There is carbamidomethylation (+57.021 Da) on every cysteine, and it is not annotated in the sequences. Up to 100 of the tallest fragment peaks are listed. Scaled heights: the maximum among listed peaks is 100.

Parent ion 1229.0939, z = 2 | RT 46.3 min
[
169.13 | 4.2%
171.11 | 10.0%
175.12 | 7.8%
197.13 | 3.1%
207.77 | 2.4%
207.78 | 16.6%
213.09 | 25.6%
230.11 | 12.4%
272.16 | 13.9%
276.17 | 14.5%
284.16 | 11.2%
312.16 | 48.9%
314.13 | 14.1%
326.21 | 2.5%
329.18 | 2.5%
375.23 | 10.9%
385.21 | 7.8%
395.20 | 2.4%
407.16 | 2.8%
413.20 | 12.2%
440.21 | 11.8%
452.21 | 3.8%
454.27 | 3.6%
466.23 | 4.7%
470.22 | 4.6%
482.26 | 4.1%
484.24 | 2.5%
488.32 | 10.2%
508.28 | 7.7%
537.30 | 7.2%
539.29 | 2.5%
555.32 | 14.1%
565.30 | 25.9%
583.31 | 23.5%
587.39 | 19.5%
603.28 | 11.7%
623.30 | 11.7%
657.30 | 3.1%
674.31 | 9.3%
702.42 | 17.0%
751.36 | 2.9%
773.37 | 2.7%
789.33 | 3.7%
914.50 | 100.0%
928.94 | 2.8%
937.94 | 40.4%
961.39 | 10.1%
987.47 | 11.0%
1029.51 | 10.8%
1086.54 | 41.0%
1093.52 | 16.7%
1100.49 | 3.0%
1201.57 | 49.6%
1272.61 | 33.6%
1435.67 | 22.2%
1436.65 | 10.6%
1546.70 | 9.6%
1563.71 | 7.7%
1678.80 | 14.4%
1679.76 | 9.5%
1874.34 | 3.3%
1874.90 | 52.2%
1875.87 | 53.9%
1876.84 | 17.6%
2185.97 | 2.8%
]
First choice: GITPDVPVDQYADGDPDDVLVTR
P(correct): 99%
Lower-ranked matches: none in contention
Modifications: none | Elemental formula: C106H165N27O40 | Calculated mass: 2456.1707 Da | Mass error: +1.0 ppm | Measured neutral mass: 2456.173 Da
Peak assignments:
| m/z | ion |
|---|---|
| 175.12 | y1+ |
| 276.17 | y2+ |
| 375.23 | y3+ |
| 488.32 | y4+ |
| 587.39 | y5+ |
| 702.42 | y6+ |
| 914.50 | y8+ |
| 1029.51 | y9+ |
| 1086.54 | y10+ |
| 1201.57 | y11+ |
| 1272.61 | y12+ |
| 1435.67 | y13+ |
| 1563.71 | y14+ |
| 1874.90 | y17+ |
| 937.94 | y17++ |
| 987.47 | y18++ |
| 1093.52 | y20++ |
| 171.11 | b2+ |
| 272.16 | b3+ |
| 484.24 | b5+ |
| 583.31 | b6+ |
| 1546.70 | y14-NH3+ |
| 773.37 | y14-H2O++ |
| 928.94 | y17-H2O++ |
| 466.23 | b5-H2O+ |
| 565.30 | b6-H2O+ |
| 555.32 | a6+ |
| 169.13 | int(VP-CO) |
| 197.13 | int(VP) |
| 213.09 | int(PD) |
| 312.16 | int(PDV) |
| 314.13 | int(TPD) |
| 407.16 | int(DQY) |
| 413.20 | int(TPDV) |
| 440.21 | int(PVDQ) |
| 508.28 | int(PDVPV) |
| 603.28 | int(PVDQY) |
| 623.30 | int(PDVPVD) |
| 674.31 | int(PVDQYA) |

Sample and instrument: Biological source: Burkholderia sp. H5.7(2011). The peptides result from digestion with trypsin. Data acquired on Q Exactive.